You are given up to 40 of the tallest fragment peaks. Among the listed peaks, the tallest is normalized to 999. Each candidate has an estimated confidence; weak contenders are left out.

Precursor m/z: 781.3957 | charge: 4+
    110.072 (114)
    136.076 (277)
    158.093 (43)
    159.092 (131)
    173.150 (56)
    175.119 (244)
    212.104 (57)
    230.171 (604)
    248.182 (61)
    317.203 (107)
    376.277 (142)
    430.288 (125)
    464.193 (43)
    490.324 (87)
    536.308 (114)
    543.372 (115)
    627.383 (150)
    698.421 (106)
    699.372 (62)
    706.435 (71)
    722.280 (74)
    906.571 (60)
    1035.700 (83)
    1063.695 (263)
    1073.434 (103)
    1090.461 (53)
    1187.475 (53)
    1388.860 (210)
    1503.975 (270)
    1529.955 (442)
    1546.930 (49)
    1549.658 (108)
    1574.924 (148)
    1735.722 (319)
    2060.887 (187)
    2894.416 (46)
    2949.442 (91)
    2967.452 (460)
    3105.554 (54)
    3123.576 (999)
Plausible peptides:
1) [TMT6plex]-SLIYK[TMT6plex]PLDGEWGTNPRDEEC[Carbamidomethyl]ER - 0.99
Mods: a TMT 6/10/11-plex tag on the N-terminus, a TMT 6/10/11-plex tag on K5 and carbamidomethylation on C20
Mass error: -0.2 ppm
Share of listed intensity explained: 41%
Bonds covered: 11 of 21
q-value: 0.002
Protein: PH-interacting protein (PHIP, Q8WWQ0)
Location: 1146-1167
Species: Homo sapiens
Neutral mass: 3121.554 Da
Fragment assignments: 136.076 (Imm-Y); 158.093 (y1-NH3); 159.092 (Imm-W); 175.119 (y1); 230.171 (whole tag); 317.203 (b1); 430.288 (b2); 464.193 (y3); 543.372 (b3); 706.435 (b4); 722.280 (y5); 1035.700 (a5); 1063.695 (b5); 1073.434 (y8-NH3); 1090.461 (y8); 1187.475 (y9-NH3); 1388.860 (b8); 1546.930 (a10); 1574.924 (b10)

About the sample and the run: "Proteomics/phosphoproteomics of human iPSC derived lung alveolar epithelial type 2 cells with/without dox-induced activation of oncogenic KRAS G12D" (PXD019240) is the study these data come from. Species of origin: Homo sapiens. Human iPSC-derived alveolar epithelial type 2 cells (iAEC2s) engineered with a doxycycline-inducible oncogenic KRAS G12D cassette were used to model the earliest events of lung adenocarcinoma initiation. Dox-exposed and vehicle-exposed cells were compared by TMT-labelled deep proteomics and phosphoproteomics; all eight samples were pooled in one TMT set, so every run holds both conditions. Conditions of this sample: strain: iPSC line with NKX2-1 GFP and SFTPC tdTomato reporters; material: iPSC-derived alveolar epithelial type 2 cells; genotype: doxycycline-inducible KRAS G12D in AAVS1; extract: whole proteome; tmt mix: doxycycline vs vehicle. The digest was prepared with trypsin. Acquisition instrument: Q Exactive HF-X. Where isotope peaks gave a fragment's charge, it was converted to its singly charged m/z.